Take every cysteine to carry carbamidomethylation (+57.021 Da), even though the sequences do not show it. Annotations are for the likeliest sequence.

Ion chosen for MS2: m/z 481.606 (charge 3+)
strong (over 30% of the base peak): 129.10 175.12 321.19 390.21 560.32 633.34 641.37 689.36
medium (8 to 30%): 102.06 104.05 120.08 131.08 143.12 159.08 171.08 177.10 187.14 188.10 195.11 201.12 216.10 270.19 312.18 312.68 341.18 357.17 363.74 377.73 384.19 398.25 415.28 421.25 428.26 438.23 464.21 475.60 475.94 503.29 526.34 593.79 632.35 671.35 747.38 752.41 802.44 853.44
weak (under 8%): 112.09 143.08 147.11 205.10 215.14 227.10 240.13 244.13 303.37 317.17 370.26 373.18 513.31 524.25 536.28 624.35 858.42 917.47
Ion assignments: 175.12 y1 +R, 390.21 y3 +SQ, 503.29 y4 +L, 560.32 y5 +G, 689.36 y6 +E, 802.44 y7 +L, 917.47 y8 +D, 321.19 b5 2+, 377.73 b6 2+ +L, 373.18 y3-NH3, 671.35 y6-H2O, 312.18 b5-H2O 2+, 475.60 p-H2O 3+, 475.94 p-NH3 3+, 188.10 internal SQ-CO, 201.12 internal LS, 216.10 internal SQ, 102.06 Imm-E, 112.09 Imm-R-NH3
First choice: KLQK(fo)DLEGLSQR (highly likely)
Modifications: formylation on K4; Monoisotopic mass: 1441.7889 Da; Backbone bonds with an ion: 7 of 11; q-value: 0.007; Organism: Homo sapiens; Order not shown by the fragments: K1-K4, S10-Q11

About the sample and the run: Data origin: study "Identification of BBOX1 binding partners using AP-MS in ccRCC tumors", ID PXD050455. Species: Homo sapiens. The peptides come from proteins digested with trypsin. Note that the data were acquired on Q Exactive HF with HCD fragmentation.